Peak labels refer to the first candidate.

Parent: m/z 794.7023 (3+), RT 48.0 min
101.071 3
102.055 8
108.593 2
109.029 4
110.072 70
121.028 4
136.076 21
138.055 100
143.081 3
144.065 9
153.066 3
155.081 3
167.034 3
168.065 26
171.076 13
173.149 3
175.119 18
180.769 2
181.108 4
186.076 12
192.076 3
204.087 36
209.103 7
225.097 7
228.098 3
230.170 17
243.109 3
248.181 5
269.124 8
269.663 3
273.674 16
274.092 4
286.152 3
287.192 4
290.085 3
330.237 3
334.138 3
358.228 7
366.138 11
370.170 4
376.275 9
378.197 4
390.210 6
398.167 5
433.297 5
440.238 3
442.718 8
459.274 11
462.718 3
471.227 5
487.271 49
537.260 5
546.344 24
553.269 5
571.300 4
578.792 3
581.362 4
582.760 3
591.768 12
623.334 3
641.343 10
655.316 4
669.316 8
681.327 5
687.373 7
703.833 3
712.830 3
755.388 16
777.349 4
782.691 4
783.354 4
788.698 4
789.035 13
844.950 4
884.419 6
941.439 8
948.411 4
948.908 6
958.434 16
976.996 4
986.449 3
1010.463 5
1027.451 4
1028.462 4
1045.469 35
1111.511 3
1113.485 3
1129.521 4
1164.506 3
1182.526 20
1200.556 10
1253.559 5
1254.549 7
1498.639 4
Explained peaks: 175.119 = y1, 390.210 = y3, 553.269 = y4, 681.327 = y5, 958.434 = y7, 1045.469 = y8, 1182.526 = y9, 591.768 = y9^2, 1253.559 = y10, 1498.639 = y13, 948.411 = y17^2, 287.192 = b1, 358.228 = b2, 487.271 = b3, 641.343 = b5, 755.388 = b6, 884.419 = b7, 941.439 = b8, 1129.521 = b10, 1200.556 = b11, 669.316 = b12^2, 712.830 = b13^2, 286.152 = y2-NH3, 777.349 = y6-H2O, 1027.451 = y8-H2O, 1164.506 = y9-H2O, 582.760 = y9-H2O^2, 623.334 = b5-H2O, 1010.463 = b9-H2O, 1111.511 = b10-H2O, 703.833 = b13-H2O^2, 330.237 = a2, 459.274 = a3, 788.698 = precursor-H2O^3, 789.035 = precursor-NH3^3, 155.081 = PG internal, 181.108 = AH-CO internal, 209.103 = AH internal, 225.097 = HS internal, 243.109 = NQ internal, 269.124 = PGN internal, 398.167 = EPGN internal, 101.071 = immonium Q, 102.055 = immonium E, 110.072 = immonium H, 136.076 = immonium Y, 230.170 = whole tag, 948.908 = y17^2 M+1, 1028.462 = y8-H2O M+1
Candidate sequences:
* [+229.1629]-GAEPGNEGSTAHSYNQYSQR [0.99]
Molecular formula: C96[13C]4H149N30[15N]O37
Monoisotopic mass: 2381.0835 Da
Observed mass: 2381.085 Da
Specificity: one end was not made by the enzyme
Order not shown by the fragments: P4-G5, S9-T10, Y14-N15, S18-Q19

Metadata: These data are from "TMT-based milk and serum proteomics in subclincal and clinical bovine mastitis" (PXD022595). Organism of origin: Bos taurus. Conditions of this sample: material: serum. Cleavage enzyme: trypsin. These spectra were measured on Q Exactive.